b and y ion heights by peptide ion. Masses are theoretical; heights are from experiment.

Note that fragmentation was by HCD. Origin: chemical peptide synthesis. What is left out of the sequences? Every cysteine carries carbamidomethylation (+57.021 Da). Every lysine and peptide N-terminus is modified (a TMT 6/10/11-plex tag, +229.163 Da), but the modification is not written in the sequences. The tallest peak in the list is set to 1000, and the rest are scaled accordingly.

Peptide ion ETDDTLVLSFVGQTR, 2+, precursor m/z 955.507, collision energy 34
175.119 → 400 (y1)
276.167 → 90 (y2)
359.213 → 710 (b1)
404.225 → 50 (y3)
460.260 → 180 (b2)
461.247 → 230 (y4)
560.315 → 120 (y5)
575.287 → 850 (b3)
690.314 → 1000 (b4)
707.383 → 140 (y6)
776.404 → 20 (y14^2)
791.362 → 320 (b5)
794.416 → 270 (y7)
904.446 → 520 (b6)
907.500 → 350 (y8)
1003.515 → 420 (b7)
1006.568 → 190 (y9)
1116.599 → 170 (b8)
1119.652 → 110 (y10)
1203.631 → 90 (b9)
1220.700 → 370 (y11)
1335.727 → 220 (y12)
1350.699 → 20 (b10)
1449.767 → 30 (b11)
1450.754 → 70 (y13)
1551.801 → 90 (y14)

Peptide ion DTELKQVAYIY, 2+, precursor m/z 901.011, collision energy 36
182.081 → 10 (y1)
295.165 → 30 (y2)
345.197 → 170 (b1)
446.245 → 50 (b2)
523.318 → 230 (b5^2)
575.287 → 190 (b3)
587.348 → 760 (b6^2)
636.882 → 710 (b7^2)
672.400 → 1000 (b8^2)
688.371 → 100 (b4)
753.932 → 400 (b9^2)
810.474 → 70 (b10^2)
1045.629 → 30 (b5)
1113.651 → 10 (y7)
1173.688 → 40 (b6)
1272.756 → 20 (b7)
1343.793 → 20 (b8)

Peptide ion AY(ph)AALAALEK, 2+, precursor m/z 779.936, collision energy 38
301.207 → 490 (b1)
376.276 → 1000 (y1)
505.318 → 510 (y2)
544.237 → 370 (b2)
615.274 → 350 (b3)
618.402 → 440 (y3)
686.311 → 720 (b4)
689.440 → 550 (y4)
760.477 → 530 (y5)
799.395 → 650 (b5)
870.432 → 600 (b6)
873.561 → 260 (y6)
941.469 → 480 (b7)
944.598 → 210 (y7)
1015.635 → 130 (y8)
1054.554 → 200 (b8)
1183.596 → 200 (b9)
1258.665 → 100 (y9)

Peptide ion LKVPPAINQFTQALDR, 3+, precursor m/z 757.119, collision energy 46
175.119 → 590 (y1)
290.146 → 60 (y2)
343.254 → 330 (b1)
350.760 → 850 (b2^2)
400.294 → 1000 (b3^2)
403.230 → 60 (y3)
448.820 → 150 (b4^2)
474.267 → 110 (y4)
497.347 → 20 (b5^2)
532.865 → 290 (b6^2)
589.407 → 50 (b7^2)
602.326 → 60 (y5)
603.317 → 10 (y10^2)
646.429 → 60 (b8^2)
700.512 → 530 (b2)
703.373 → 160 (y6)
710.458 → 20 (b9^2)
799.581 → 240 (b3)
850.442 → 140 (y7)
978.500 → 60 (y8)
1064.723 → 40 (b6)
1092.543 → 110 (y9)
1205.627 → 40 (y10)
1276.664 → 30 (y11)
1373.717 → 50 (y12)
1470.770 → 70 (y13)

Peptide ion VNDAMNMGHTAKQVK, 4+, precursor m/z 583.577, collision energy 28
376.276 → 300 (y1)
423.940 → 300 (y7^3)
442.947 → 100 (y8^3)
443.282 → 100 (b2)
480.834 → 200 (y4^2)
486.627 → 100 (y9^3)
516.352 → 400 (y5^2)
524.641 → 100 (y10^3)
558.308 → 300 (b3)
566.876 → 1000 (y6^2)
568.321 → 200 (y11^3)
576.969 → 100 (b12^3)
592.000 → 300 (y12^3)
600.279 → 200 (b9^2)
629.346 → 300 (b4)
635.406 → 400 (y7^2)
650.802 → 100 (b10^2)
663.917 → 600 (y8^2)
729.437 → 100 (y9^2)
760.386 → 200 (b5)
786.458 → 200 (y10^2)
874.429 → 200 (b6)
1062.491 → 100 (b8)

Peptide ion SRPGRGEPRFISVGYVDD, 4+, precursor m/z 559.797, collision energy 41
134.045 → 500 (y1)
237.155 → 10 (b2^2)
249.072 → 460 (y2)
314.192 → 10 (b4^2)
317.202 → 30 (b1)
348.140 → 20 (y3)
392.243 → 50 (b5^2)
408.237 → 60 (b9^3)
420.754 → 40 (b6^2)
457.260 → 20 (b10^3)
473.303 → 50 (b2)
485.275 → 170 (b7^2)
494.955 → 30 (b11^3)
523.965 → 130 (b12^3)
556.988 → 120 (b13^3)
575.995 → 1000 (b14^3)
627.378 → 40 (b4)
630.350 → 240 (b15^3)
663.372 → 50 (b16^3)
701.715 → 40 (b17^3)
785.444 → 30 (b12^2)
863.489 → 230 (b14^2)
945.021 → 30 (b15^2)